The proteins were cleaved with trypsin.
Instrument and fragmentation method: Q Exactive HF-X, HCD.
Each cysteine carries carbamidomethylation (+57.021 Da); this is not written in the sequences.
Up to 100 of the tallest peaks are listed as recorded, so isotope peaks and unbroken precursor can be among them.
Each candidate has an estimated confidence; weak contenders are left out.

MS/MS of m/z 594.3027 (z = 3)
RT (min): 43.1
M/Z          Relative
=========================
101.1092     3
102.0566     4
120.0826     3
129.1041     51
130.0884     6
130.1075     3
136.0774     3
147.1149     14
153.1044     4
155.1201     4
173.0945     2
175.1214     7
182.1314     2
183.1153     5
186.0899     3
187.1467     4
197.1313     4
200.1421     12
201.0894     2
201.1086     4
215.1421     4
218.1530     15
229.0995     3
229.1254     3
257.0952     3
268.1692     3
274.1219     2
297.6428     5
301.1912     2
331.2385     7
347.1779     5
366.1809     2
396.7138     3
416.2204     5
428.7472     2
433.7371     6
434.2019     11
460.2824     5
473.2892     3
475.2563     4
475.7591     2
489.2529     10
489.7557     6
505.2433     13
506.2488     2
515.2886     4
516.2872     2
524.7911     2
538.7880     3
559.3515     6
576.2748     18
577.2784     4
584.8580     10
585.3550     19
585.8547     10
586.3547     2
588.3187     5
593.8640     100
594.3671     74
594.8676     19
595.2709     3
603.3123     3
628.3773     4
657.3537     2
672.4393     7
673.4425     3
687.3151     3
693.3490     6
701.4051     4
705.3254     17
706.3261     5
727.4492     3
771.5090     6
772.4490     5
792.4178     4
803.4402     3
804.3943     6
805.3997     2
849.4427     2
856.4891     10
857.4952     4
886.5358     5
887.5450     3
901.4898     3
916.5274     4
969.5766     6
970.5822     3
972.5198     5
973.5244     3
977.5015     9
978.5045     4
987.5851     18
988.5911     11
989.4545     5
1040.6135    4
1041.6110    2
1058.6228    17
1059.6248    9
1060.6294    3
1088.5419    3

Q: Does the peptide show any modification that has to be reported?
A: The answer is no.

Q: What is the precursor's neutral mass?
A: Applying (m/z − 1.00728) × 3 yields 1779.886 Da.

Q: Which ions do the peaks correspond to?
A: 175.1214: y1+, 434.2019: y4+, 505.2433: y5+, 705.3254: y7+, 804.3943: y8+, 1088.5419: y11+, 297.6428: b5++, 693.3490: b6+, 347.1779: b6++, 792.4178: b7+, 396.7138: b7++, 849.4427: b8+, 977.5015: b9+, 489.2529: b9++, 538.7880: b10++, 603.3123: b11++, 687.3151: y7-H2O+, 416.2204: b8-H2O++, 201.1086: a2+, 366.1809: VEH internal, 102.0566: imm E, 489.7557: b9++ isotope, 506.2488: y5+ isotope, 706.3261: y7+ isotope, 805.3997: y8+ isotope, 978.5045: b9+ isotope

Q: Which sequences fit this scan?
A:
1. PMVEHVVGQVEAAGSDR (confidence 0.99)

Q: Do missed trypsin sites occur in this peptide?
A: None were missed.

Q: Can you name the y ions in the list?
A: y1, y4, y5, y7, y8 and y11.